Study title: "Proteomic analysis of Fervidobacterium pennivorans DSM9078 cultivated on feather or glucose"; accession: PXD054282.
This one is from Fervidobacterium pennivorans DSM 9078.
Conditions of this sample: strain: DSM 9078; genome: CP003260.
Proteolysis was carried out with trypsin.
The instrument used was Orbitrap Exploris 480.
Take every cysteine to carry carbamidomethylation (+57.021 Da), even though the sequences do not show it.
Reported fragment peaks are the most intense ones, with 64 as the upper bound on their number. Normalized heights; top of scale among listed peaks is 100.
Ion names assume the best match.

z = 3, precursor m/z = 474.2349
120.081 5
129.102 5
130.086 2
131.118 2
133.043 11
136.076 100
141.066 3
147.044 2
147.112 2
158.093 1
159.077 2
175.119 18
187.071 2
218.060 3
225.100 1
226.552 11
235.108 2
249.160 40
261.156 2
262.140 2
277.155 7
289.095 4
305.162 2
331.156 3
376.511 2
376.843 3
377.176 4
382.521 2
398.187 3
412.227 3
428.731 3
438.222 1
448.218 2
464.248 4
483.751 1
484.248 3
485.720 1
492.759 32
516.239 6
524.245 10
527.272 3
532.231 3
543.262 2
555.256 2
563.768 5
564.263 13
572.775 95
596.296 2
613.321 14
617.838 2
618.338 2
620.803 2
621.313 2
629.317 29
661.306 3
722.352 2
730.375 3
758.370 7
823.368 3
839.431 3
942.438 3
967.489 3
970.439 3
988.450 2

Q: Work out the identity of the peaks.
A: 120.081 is imm. F | 133.043 is imm. C(cam) | 136.076 is imm. Y | 141.066 is int(AS-18) | 158.093 is y(1)-17 | 159.077 is int(AS) | 175.119 is y(1) | 218.060 is int(CG) | 249.160 is a(2) | 277.155 is b(2) | 289.095 is int(CGA) | 305.162 is y(2)-17 | 412.227 is int(ASRP) | 428.731 is y(7)^2+ | 464.248 is y(8)^2+ | 483.751 is y(9)-18^2+ | 484.248 is y(9)-17^2+ | 492.759 is y(9)^2+ | 563.768 is y(10)-18^2+ | 564.263 is y(10)-17^2+ | 572.775 is y(10)^2+ | 596.296 is y(5)-17 | 613.321 is y(5) | 620.803 is y(11)-17^2+ | 629.317 is y(11)^2+ | 839.431 is y(7)-17 | 967.489 is y(9)-17

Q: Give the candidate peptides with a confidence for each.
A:
1. YLCGASRPGHFR	high
Another precursor seems to contribute: TREEIEHFSDR/3 at m/z 473.56, with 377.176 is y(3) | 516.239 is b(4) | 524.245 is y(4) | 661.306 is y(5) | 758.370 is b(6)